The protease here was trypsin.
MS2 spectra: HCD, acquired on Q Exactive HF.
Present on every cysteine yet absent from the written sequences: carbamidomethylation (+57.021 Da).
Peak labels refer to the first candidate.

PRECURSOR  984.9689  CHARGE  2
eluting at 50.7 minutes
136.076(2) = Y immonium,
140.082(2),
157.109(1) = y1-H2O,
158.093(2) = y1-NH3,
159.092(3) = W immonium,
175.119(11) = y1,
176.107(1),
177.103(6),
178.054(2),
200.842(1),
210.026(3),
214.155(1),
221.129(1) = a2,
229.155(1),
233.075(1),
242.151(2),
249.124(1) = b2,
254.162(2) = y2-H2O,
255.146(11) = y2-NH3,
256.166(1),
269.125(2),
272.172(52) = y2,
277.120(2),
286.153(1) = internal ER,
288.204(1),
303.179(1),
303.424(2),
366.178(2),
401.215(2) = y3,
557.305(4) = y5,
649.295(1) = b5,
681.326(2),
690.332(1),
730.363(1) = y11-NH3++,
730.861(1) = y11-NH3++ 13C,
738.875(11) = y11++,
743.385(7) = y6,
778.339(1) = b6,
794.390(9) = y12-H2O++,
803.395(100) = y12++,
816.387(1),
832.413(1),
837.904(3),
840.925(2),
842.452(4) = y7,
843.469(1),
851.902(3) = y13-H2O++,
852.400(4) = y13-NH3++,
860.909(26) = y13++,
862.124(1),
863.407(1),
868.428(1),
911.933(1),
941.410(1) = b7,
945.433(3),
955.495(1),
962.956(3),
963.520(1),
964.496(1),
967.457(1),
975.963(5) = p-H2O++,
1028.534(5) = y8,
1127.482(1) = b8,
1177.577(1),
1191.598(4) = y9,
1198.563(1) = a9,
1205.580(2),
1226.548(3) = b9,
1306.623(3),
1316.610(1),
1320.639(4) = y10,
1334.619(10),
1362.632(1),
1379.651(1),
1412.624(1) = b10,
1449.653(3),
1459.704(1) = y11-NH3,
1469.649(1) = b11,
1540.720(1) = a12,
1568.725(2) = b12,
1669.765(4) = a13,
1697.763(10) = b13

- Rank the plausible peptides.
  FTN[Deamidated]EREYWVWGVEPR
Est. probability: 99%
Lower-ranked matches: none

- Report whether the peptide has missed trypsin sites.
  Number missed: 1, directly after R5.

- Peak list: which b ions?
  b2, b5, b6, b7, b8, b9, b10, b11, b12 and b13.

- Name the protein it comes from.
  Putative Iron(III) dicitrate transport protein FecA (NITINOP_1884, A0A0S4KUJ1), residues 386 to 400.